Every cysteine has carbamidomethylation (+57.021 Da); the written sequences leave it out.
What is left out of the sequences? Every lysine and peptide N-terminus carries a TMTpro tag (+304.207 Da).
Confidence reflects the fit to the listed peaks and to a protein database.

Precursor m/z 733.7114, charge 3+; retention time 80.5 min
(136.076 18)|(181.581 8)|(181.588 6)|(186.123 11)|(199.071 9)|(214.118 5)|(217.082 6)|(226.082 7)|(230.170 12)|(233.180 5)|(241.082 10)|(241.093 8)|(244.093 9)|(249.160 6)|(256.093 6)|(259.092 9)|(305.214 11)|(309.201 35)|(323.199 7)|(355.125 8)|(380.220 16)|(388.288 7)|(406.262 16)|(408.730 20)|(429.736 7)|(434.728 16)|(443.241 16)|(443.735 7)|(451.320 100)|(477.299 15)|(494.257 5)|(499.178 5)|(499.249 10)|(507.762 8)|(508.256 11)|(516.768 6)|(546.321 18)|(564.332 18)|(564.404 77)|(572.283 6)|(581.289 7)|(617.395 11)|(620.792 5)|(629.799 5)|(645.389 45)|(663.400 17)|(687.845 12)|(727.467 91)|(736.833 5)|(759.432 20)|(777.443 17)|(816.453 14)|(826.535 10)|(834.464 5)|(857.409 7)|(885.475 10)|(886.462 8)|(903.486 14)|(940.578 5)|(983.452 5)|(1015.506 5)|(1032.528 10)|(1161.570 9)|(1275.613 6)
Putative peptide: TASVNGS(+79.97)EENVYLK (about even); alternatively TAS(+79.97)VNGSEENVYLK (about even)
Positional isomers that this scan does not fully resolve.
Protein: Uncharacterized protein (PF3D7_1140400, Q8IHW1)
Location: 11-24
Organism: Plasmodium falciparum
Neutral mass: 2198.112 Da
Peak identities (top candidate): {"136.076": "imm Y", "186.123": "internal-VN-CO", "214.118": "internal-VN", "226.082": "internal-EN-H2O", "241.082": "internal-EE-H2O", "244.093": "internal-EN", "259.092": "internal-EE", "305.214": "whole tag", "406.262": "b1", "451.320": "y1", "477.299": "b2", "546.321": "b3-H2O", "564.332": "b3", "564.404": "y2", "645.389": "b4-H2O", "663.400": "b4", "727.467": "y3", "759.432": "b5-H2O", "777.443": "b5", "816.453": "b6-H2O", "826.535": "y4", "834.464": "b6", "903.486": "b7-H3PO4", "940.578": "y5", "983.452": "b7-H2O", "1032.528": "b8-H3PO4", "1161.570": "b9-H3PO4", "1275.613": "b10-H3PO4"}

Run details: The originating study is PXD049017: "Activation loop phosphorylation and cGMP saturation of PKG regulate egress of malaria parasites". Origin (species): Plasmodium falciparum 3D7. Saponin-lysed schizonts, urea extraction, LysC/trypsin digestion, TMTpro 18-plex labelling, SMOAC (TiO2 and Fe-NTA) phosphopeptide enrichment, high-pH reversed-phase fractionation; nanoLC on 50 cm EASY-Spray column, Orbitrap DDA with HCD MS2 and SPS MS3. Conditions of this sample: strain: 3D7; material: schizonts; treatment: compound 2 for 2 h then washout for 15 min; extract: phosphopeptides (SMOAC TiO2 and Fe-NTA), high pH reversed-phase fraction; tmt mix: PKG-GFP control, pkg T695A and pkg T695E lines (rapamycin treated), 3 biological x 2 technical replicates; fraction: 4. The protease here was trypsin. Precursors were fragmented using HCD; instrument: Orbitrap Eclipse.